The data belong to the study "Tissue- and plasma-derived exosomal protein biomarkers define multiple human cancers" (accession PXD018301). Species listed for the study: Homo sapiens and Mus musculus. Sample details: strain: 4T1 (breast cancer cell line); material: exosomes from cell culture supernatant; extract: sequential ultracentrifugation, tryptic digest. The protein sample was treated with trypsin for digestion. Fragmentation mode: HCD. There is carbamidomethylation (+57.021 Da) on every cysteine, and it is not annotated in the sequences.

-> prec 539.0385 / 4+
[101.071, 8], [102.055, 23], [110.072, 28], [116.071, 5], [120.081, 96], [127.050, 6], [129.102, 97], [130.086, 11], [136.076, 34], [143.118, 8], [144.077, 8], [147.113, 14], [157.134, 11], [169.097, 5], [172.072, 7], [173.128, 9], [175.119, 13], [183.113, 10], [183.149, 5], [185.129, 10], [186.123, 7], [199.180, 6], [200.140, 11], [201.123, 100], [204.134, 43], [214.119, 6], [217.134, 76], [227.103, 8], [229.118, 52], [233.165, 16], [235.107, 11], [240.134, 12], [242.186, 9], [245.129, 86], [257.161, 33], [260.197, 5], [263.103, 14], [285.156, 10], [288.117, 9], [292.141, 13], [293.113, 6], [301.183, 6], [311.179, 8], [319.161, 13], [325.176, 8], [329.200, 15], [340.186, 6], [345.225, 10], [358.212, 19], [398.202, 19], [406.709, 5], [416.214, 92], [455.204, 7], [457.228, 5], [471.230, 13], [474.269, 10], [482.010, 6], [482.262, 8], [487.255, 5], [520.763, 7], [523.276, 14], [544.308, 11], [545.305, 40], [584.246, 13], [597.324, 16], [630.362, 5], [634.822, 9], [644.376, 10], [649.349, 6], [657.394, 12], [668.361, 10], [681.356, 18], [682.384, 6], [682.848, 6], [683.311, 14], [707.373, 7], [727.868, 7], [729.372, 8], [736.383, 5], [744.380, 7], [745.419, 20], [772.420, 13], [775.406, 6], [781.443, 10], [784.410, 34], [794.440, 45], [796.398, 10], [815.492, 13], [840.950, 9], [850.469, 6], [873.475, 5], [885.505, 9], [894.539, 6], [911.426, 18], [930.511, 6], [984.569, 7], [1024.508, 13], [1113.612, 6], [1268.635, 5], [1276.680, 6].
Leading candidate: VEPFLPGHYEVLDLKPN(deam)GK, 99%
Modifications: deamidation on N17
Chemical formula: C101H153N23O29
Calculated monoisotopic mass: 2152.1205 Da
Error: +2.1 ppm
Cleavages seen: 15 of 18
Neutral mass: 2152.125 Da
Order not fixed by the main ion series: V1-E2, P3-F4, P6-G7
Assigned peaks: 201.123 = a2; 129.102 = y1-H2O; 120.081 = imm. F; 416.214 = y4; 229.118 = b2; 204.134 = y2; 136.076 = imm. Y; 784.410 = y14 2+; 110.072 = imm. H; 102.055 = imm. E; 398.202 = y4-H2O; 358.212 = internal-PFL; 329.200 = y6 2+; 683.311 = internal-PGHYEV; 523.276 = y14 3+; 147.113 = y1; 772.420 = y7; 584.246 = internal-PGHYE; 319.161 = y3; 292.141 = internal-PGH; 657.394 = y6; 130.086 = y1-NH3; 544.308 = y5; 840.950 = y15 2+; 634.822 = b11 2+; 885.505 = y8; 482.262 = y17 4+ isotope; 186.123 = y2-H2O; 455.204 = internal-PGHY; 707.373 = y12 2+; 520.763 = b9 2+; 984.569 = y9; 775.406 = y14-H2O 2+; 649.349 = internal-PFLPGH; 1113.612 = y10; 1276.680 = y11; 482.010 = y17 4+; 457.228 = internal-EVLD; 1268.635 = b11; 487.255 = internal-EPFL